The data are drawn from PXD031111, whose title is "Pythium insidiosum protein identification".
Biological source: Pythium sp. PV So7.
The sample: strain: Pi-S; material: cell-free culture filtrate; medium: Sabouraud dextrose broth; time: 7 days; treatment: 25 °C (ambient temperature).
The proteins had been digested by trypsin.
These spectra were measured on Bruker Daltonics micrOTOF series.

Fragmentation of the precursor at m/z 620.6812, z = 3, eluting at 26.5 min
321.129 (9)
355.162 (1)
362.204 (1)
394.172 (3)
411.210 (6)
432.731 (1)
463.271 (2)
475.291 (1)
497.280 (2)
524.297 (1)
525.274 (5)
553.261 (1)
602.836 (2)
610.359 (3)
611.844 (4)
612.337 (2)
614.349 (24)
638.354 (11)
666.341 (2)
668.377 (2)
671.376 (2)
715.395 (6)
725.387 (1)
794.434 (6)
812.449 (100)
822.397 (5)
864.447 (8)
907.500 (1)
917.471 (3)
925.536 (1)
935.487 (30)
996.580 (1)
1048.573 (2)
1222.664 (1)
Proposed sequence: YTFILPEALPTPE(me)QVK [less likely]
Neutral mass: 1859.022 Da
What each peak is: 614.349 y5, 715.395 y6 +T, 812.449 y7 +P, 925.536 y8 +L, 463.271 y8(2+), 996.580 y9 +A, 1222.664 y11 +PE, 611.844 y11(2+), 668.377 y12(2+) +L, 525.274 b4, 638.354 b5 +L, 864.447 b7 +PE, 935.487 b8 +A, 1048.573 b9 +L, 794.434 y7-H2O, 602.836 y11-H2O(2+), 394.172 b3-H2O, 917.471 b8-H2O, 610.359 a5, 475.291 internal TFIL, 666.341 internal PTPE(me)QV